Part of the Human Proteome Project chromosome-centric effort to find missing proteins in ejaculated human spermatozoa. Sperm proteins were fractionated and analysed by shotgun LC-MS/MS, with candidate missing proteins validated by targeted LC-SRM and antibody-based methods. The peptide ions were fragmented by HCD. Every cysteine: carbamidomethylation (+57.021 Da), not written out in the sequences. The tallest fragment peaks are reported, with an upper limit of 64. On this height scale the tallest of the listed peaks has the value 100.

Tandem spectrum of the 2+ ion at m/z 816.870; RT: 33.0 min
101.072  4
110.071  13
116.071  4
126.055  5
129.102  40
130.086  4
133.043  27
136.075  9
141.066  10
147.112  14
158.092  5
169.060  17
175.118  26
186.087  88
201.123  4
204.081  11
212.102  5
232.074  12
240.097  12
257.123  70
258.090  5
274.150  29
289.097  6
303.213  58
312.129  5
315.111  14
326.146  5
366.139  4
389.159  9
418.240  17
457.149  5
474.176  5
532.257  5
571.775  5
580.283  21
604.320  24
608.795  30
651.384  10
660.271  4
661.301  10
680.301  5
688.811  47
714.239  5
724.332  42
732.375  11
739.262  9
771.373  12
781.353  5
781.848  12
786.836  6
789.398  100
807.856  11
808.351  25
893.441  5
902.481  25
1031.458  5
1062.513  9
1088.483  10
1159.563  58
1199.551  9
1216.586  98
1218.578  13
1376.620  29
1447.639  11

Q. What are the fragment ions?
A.
imm(Q): 101.072
y1-H2O: 129.102
y1-NH3: 130.086
imm(C(cam)): 133.043
y1: 147.112
a2: 158.092
b2-NH3: 169.060
b2: 186.087
AC-CO internal: 204.081
AC internal: 232.074
b3-NH3: 240.097
b3: 257.123
PC internal: 258.090
ACG internal: 289.097
y2: 303.213
CGP internal: 315.111
y3: 418.240
b5-NH3: 457.149
b5: 474.176
y9-NH3^2: 571.775
y9^2: 580.283
y4: 604.320
y10^2: 608.795
y11-NH3^2: 680.301
y11^2: 688.811
b7-NH3: 714.239
y12^2: 724.332
y5: 732.375
y13^2: 781.353
y6: 789.398
precursor-NH3^2: 808.351
y7: 902.481
y8: 1062.513
y9: 1159.563
y10-NH3: 1199.551
y10: 1216.586
y11: 1376.620

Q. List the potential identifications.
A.
- ANACGPCIGQWDRK - 99%

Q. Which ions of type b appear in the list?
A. b2, b3 and b5.